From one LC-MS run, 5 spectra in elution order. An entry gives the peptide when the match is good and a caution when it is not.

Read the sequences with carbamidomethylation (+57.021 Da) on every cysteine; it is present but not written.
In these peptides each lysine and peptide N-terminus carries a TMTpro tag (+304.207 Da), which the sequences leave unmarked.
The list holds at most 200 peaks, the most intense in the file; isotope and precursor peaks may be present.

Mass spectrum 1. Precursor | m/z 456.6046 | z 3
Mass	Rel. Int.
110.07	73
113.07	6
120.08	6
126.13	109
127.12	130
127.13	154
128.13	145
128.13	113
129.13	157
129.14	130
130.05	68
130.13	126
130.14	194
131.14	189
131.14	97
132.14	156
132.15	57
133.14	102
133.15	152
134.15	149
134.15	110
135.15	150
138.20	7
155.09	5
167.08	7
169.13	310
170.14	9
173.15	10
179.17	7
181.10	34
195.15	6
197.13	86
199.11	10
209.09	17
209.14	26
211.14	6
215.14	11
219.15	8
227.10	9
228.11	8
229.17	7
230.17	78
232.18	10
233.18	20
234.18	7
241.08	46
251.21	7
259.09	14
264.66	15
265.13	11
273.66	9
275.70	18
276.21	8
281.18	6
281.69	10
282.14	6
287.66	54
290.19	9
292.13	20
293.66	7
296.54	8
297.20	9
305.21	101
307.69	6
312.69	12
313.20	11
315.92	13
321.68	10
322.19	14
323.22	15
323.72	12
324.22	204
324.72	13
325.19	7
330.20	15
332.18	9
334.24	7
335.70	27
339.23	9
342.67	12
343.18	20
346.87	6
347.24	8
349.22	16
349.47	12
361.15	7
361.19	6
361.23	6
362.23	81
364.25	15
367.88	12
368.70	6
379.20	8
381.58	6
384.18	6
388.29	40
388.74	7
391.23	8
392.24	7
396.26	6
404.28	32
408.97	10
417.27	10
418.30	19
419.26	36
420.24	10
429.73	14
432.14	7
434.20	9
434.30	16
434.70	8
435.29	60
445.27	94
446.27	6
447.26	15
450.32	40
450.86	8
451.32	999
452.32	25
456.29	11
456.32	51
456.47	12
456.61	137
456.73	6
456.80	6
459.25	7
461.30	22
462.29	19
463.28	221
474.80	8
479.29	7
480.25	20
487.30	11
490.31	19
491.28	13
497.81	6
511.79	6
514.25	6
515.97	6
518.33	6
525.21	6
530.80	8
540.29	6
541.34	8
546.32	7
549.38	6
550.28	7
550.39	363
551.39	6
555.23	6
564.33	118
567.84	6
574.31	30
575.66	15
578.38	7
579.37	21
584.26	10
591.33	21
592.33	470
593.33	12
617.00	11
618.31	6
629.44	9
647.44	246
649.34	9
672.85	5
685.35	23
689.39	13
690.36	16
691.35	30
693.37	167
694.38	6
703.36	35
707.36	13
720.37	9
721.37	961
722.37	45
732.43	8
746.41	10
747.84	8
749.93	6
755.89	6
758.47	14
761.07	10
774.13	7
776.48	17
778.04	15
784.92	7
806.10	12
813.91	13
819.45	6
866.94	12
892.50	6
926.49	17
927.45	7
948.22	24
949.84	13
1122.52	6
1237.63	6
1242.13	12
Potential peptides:
#1 GTEEPVK (confidence 0.95)
Bond coverage: 6 of 6
Source protein: Filamin-C (FLNC, Q14315)
Protein's organism: Homo sapiens
Order not fixed by the main ion series: none
Fragment assignments: 126.13 reporter | 127.12 reporter | 127.13 reporter | 128.13 reporter | 128.13 reporter | 129.13 reporter | 129.14 reporter | 130.13 reporter | 130.14 reporter | 131.14 reporter | 131.14 reporter | 132.14 reporter | 132.15 reporter | 133.14 reporter | 133.15 reporter | 134.15 reporter | 134.15 reporter | 135.15 reporter | 169.13 internal PV-CO | 170.14 internal PV-CO iso1 | 197.13 internal PV | 199.11 internal EP-CO | 209.09 internal EP-H2O | 227.10 internal EP | 275.70 y2++ | 305.21 intact tag | 324.22 y3++ | 324.72 y3++ iso1 | 334.24 a1 | 362.23 b1 | 388.74 y4++ | 434.30 y1-NH3 | 435.29 a2 | 445.27 b2-H2O | 446.27 b2-H2O iso1 | 451.32 y1 | 452.32 y1 iso1 | 456.61 parent+++ | 463.28 b2 | 550.39 y2 | 551.39 y2 iso1 | 564.33 a3 | 574.31 b3-H2O | 592.33 b3 | 593.33 b3 iso1 | 647.44 y3 | 693.37 a4 | 694.38 a4 iso1 | 703.36 b4-H2O | 721.37 b4 | 722.37 b4 iso1 | 758.47 y4-H2O | 776.48 y4

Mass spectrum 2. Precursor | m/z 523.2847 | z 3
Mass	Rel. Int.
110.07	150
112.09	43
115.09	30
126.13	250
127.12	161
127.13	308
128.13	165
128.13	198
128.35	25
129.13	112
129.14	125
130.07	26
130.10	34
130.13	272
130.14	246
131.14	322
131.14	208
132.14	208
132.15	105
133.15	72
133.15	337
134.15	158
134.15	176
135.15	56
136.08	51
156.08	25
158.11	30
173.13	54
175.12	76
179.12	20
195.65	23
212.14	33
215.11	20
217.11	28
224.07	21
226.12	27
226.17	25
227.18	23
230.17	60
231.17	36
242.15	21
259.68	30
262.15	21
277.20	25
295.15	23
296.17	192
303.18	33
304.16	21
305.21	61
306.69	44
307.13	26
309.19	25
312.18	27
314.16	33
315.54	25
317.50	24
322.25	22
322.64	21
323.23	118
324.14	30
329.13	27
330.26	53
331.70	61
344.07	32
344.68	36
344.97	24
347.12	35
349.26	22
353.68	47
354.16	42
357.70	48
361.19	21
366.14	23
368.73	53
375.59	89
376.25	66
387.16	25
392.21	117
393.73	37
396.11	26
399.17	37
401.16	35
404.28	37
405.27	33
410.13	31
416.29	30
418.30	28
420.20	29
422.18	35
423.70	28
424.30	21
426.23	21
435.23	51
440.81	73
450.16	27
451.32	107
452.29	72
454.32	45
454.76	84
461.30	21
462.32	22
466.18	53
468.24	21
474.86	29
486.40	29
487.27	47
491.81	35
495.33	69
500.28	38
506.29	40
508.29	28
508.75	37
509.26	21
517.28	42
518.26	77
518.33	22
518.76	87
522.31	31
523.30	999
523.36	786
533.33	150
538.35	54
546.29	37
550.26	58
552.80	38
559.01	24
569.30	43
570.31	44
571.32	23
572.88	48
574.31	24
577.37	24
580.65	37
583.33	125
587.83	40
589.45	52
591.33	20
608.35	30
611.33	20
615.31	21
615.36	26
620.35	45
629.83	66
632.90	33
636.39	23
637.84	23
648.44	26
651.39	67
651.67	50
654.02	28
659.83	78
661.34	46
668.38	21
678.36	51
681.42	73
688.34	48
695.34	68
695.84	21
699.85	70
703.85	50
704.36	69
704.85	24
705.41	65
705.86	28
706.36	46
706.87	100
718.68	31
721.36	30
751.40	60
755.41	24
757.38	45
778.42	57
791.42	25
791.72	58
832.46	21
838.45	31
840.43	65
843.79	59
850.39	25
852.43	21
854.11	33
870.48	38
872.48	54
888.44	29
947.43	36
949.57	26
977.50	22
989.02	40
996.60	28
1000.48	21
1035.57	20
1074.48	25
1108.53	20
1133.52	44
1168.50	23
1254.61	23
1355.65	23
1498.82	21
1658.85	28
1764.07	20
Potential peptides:
#1 IDSIEDRYPR (confidence 0.98)
Bond coverage: 7 of 9
Source protein: FAS-associated death domain protein (FADD, Q13158)
Protein's organism: Homo sapiens
Order not fixed by the main ion series: I4-E5, Y8-P9
Fragment assignments: 112.09 Imm-R-NH3 | 126.13 reporter | 127.12 reporter | 127.13 reporter | 128.13 reporter | 128.13 reporter | 129.13 reporter | 129.14 reporter | 130.13 reporter | 130.14 reporter | 131.14 reporter | 131.14 reporter | 132.14 reporter | 132.15 reporter | 133.15 reporter | 133.15 reporter | 134.15 reporter | 134.15 reporter | 135.15 reporter | 136.08 Imm-Y | 175.12 y1 | 296.17 y4++ | 305.21 intact tag | 344.68 y5-H2O++ | 353.68 y5++ | 418.30 b1 | 435.23 y3 | 517.28 parent-H2O+++ | 518.26 y8++ | 518.76 y8++ iso1 | 533.33 b2 | 574.31 y4-NH3 | 591.33 y4 | 620.35 b3 | 688.34 y5-H2O | 706.36 y5 | 977.50 b6 | 1133.52 y9-NH3

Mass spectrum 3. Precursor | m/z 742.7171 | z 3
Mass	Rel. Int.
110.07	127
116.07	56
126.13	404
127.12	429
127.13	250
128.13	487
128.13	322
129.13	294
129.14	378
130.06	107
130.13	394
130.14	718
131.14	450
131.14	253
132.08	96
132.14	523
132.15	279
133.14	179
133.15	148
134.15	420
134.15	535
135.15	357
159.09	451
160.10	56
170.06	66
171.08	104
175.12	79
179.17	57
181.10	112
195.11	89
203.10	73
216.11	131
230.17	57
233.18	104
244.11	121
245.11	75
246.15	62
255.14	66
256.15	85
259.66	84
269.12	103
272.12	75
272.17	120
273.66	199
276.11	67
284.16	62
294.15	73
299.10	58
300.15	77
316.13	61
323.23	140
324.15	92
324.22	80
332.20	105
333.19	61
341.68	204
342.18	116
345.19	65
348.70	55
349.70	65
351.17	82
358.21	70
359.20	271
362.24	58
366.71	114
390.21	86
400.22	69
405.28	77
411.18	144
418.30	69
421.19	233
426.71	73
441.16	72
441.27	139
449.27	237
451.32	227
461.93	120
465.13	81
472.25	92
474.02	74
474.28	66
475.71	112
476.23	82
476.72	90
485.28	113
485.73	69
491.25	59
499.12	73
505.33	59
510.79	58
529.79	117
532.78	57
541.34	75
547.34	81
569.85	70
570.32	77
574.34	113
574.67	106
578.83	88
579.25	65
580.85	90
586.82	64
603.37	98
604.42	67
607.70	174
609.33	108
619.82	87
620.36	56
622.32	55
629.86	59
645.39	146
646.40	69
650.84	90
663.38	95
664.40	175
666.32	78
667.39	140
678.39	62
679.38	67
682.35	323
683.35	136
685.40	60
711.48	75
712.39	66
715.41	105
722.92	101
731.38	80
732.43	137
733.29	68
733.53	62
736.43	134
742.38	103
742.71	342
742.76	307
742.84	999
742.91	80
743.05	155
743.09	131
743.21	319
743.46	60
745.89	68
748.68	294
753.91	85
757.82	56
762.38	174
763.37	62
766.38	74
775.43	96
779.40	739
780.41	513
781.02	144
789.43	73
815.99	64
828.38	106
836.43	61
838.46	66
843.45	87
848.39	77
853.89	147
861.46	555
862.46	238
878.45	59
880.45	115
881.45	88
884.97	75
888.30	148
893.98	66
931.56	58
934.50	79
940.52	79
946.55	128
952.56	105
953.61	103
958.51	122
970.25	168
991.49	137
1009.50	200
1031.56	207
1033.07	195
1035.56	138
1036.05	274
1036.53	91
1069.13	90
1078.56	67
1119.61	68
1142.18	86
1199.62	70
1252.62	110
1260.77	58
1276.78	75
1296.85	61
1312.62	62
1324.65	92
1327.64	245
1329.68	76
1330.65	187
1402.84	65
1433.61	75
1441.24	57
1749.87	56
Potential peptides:
#1 GSPVSEIGWETPPPESPR (confidence 0.99)
Bond coverage: 13 of 17
Source protein: Beta-1-syntrophin (SNTB1, Q13884)
Protein's organism: Homo sapiens
Order not fixed by the main ion series: P3-V4, I7-G8, P13-E15
Fragment assignments: 126.13 reporter | 127.12 reporter | 127.13 reporter | 128.13 reporter | 128.13 reporter | 129.13 reporter | 129.14 reporter | 130.13 reporter | 130.14 reporter | 131.14 reporter | 131.14 reporter | 132.14 reporter | 132.15 reporter | 133.14 reporter | 133.15 reporter | 134.15 reporter | 134.15 reporter | 135.15 reporter | 159.09 Imm-W | 160.10 Imm-W iso1 | 175.12 y1 | 255.14 y2-NH3 | 272.17 y2 | 284.16 internal SPV | 300.15 internal EIG | 324.15 internal PPE | 341.68 y6++ | 342.18 y6++ iso1 | 359.20 y3 | 362.24 b1 | 390.21 y7++ | 411.18 internal PPES | 449.27 b2 | 645.39 b4 | 682.35 y6 | 732.43 b5 | 742.71 parent+++ | 762.38 y7-NH3 | 779.40 y7 | 780.41 y7 iso1 | 843.45 b6-H2O | 861.46 b6 | 880.45 y8 | 881.45 y8 iso1 | 991.49 y9-H2O | 1009.50 y9 | 1031.56 b8 | 1199.62 b9-H2O

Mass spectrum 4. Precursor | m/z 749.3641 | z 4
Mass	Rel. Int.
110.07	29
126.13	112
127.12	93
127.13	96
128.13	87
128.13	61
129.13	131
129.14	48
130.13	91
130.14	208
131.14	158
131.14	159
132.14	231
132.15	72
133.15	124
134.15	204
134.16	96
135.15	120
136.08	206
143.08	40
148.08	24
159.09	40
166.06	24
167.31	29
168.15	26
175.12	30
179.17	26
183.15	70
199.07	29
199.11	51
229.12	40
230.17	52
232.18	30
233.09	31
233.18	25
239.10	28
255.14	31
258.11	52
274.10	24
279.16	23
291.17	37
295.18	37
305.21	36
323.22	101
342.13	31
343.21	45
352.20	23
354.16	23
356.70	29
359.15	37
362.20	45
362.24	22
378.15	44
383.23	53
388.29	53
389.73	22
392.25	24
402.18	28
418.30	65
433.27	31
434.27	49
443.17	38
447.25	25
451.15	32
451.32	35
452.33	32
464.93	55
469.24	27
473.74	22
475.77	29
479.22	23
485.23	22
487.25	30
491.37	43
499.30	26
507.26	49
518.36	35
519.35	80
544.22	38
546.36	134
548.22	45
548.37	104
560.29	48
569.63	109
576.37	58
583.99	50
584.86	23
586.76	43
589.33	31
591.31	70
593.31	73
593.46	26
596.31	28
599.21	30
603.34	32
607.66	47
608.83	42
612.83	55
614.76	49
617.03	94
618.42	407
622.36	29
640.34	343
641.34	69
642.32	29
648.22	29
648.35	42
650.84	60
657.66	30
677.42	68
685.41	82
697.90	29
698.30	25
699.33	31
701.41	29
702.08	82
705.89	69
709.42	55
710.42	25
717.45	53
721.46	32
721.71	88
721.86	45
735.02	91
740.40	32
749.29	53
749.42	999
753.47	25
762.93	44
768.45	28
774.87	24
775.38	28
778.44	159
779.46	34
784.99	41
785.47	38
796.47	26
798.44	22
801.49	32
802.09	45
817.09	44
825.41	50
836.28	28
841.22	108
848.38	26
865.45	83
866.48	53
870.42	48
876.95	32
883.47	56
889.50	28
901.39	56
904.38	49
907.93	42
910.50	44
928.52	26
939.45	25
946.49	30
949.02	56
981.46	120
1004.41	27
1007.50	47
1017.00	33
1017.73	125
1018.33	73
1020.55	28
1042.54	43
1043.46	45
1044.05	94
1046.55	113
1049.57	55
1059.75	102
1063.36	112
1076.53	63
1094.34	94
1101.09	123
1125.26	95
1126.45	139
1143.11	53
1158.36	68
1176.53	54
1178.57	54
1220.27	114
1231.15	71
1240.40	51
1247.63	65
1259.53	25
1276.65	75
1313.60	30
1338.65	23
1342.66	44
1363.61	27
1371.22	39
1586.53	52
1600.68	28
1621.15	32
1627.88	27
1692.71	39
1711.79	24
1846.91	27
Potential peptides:
#1 GAIYSIPIM(ox)EDGGGGSSTPEDPAEAPR (confidence 0.60)
Fragment assignments: 126.13 reporter | 127.12 reporter | 127.13 reporter | 128.13 reporter | 128.13 reporter | 129.13 reporter | 129.14 reporter | 130.13 reporter | 130.14 reporter | 131.14 reporter | 131.14 reporter | 132.14 reporter | 132.15 reporter | 133.15 reporter | 134.15 reporter | 134.16 reporter | 135.15 reporter | 136.08 Imm-Y | 175.12 y1 | 255.14 y2-NH3 | 305.21 intact tag | 343.21 y3 | 362.24 b1 | 433.27 b2 | 518.36 a3 | 546.36 b3 | 640.34 y6 | 641.34 y6 iso1 | 709.42 b4 | 710.42 b4 iso1 | 778.44 b5-H2O | 981.46 y9 | 1043.46 y21++ | 1313.60 y13

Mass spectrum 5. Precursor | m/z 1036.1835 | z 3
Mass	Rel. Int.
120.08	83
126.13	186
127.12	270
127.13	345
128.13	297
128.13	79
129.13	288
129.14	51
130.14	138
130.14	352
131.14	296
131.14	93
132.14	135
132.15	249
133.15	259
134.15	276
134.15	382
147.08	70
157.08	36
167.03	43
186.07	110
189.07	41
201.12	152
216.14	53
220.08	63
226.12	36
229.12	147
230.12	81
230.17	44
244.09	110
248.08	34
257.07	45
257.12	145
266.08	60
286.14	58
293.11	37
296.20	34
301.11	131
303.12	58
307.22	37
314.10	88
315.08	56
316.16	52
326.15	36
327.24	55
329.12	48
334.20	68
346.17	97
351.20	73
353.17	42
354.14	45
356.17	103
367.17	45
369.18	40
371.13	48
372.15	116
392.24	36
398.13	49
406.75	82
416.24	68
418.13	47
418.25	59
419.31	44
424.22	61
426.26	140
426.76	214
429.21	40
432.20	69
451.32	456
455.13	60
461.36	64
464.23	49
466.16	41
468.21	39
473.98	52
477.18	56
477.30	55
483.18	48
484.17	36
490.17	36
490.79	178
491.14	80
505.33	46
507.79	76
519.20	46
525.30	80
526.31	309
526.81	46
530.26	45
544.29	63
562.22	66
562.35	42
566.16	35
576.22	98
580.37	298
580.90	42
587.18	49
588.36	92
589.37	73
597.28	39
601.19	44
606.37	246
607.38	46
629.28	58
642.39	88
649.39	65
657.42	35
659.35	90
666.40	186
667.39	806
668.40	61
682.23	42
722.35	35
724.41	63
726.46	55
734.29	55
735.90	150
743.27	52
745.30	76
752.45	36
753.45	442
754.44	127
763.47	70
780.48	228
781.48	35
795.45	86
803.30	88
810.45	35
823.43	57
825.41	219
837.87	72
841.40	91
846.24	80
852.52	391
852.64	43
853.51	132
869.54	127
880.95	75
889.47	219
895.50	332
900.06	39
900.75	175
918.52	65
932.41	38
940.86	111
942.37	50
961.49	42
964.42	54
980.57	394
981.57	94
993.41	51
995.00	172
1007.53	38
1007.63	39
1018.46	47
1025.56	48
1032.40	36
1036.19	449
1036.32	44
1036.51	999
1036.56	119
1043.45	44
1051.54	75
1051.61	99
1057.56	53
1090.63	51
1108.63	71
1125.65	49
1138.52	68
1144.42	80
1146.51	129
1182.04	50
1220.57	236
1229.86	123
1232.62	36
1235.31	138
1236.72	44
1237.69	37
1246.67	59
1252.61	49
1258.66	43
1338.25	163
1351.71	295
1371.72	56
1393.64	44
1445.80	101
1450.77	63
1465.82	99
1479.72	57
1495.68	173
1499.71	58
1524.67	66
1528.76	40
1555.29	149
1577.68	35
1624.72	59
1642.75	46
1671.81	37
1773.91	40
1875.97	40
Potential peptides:
#1 SLTFVQAGQDLEENMDEDISEK (confidence 0.99)
Bond coverage: 15 of 21
Source protein: NudC domain-containing protein 1 (NUDCD1, Q96RS6)
Protein's organism: Homo sapiens
Order not fixed by the main ion series: Q9-D10, E12-E17
Fragment assignments: 120.08 Imm-F | 126.13 reporter | 127.12 reporter | 127.13 reporter | 128.13 reporter | 128.13 reporter | 129.13 reporter | 129.14 reporter | 130.14 reporter | 130.14 reporter | 131.14 reporter | 131.14 reporter | 132.14 reporter | 132.15 reporter | 133.15 reporter | 134.15 reporter | 134.15 reporter | 301.11 internal GQD | 334.20 y3++ | 372.15 internal AGQD | 392.24 b1 | 451.32 y1 | 491.14 internal MDED | 505.33 b2 | 562.35 y2-H2O | 580.37 y2 | 588.36 b3-H2O | 606.37 b3 | 607.38 b3 iso1 | 649.39 y3-H2O | 667.39 y3 | 668.40 y3 iso1 | 753.45 b4 | 754.44 b4 iso1 | 780.48 y4 | 852.52 b5 | 895.50 y5 | 980.57 b6 | 981.57 b6 iso1 | 1007.53 y6-NH3 | 1036.19 parent+++ | 1051.61 b7 | 1090.63 b8-H2O | 1108.63 b8 | 1252.61 y8-H2O | 1351.71 b10 | 1495.68 y10-H2O | 1642.75 y11

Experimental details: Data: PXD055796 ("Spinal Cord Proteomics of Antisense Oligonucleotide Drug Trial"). Sample source (organism): Homo sapiens. Proteolytic enzyme: trypsin. The measurements used Orbitrap Astral as the mass spectrometer and HCD for fragmentation.